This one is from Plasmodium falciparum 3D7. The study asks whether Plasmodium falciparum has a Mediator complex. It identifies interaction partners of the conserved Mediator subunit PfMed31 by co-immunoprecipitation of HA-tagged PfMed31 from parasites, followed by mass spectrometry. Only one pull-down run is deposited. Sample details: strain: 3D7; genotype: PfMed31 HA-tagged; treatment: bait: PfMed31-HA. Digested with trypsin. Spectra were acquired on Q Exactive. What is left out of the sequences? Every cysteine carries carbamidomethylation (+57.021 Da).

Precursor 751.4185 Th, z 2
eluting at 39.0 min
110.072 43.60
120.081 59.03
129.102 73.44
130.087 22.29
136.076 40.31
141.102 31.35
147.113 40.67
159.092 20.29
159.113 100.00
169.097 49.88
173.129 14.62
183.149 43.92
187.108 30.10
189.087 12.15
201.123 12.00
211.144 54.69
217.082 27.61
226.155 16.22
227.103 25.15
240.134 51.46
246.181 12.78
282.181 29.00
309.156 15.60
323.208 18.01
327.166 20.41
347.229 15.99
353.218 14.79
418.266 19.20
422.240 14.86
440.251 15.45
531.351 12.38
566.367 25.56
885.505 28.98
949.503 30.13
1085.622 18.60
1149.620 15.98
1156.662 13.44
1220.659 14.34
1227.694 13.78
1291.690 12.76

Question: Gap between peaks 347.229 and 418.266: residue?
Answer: The two peaks differ by 71.037; this matches alanine (A), residue mass 71.037.

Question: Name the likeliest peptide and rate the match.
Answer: LPAASLGDM(+15.99)VLATVK [near certain]

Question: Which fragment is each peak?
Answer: y1 (147.113); y2 (246.181); y3 (347.229); y4 (418.266); y5 (531.351); y9 (949.503); y11 (1149.620); y12 (1220.659); y13 (1291.690); b2 (211.144); b3 (282.181); b4 (353.218); b5 (440.251); y1-H2O (129.102); y1-NH3 (130.087); y9-CH4SO (885.505); y11-CH4SO (1085.622); y12-CH4SO (1156.662); y13-CH4SO (1227.694); b5-H2O (422.240); a2 (183.149); internal-PAA (240.134); internal-PAAS (327.166)

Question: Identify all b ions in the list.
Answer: b2, b3, b4 and b5.

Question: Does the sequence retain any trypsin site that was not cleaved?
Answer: The peptide contains none.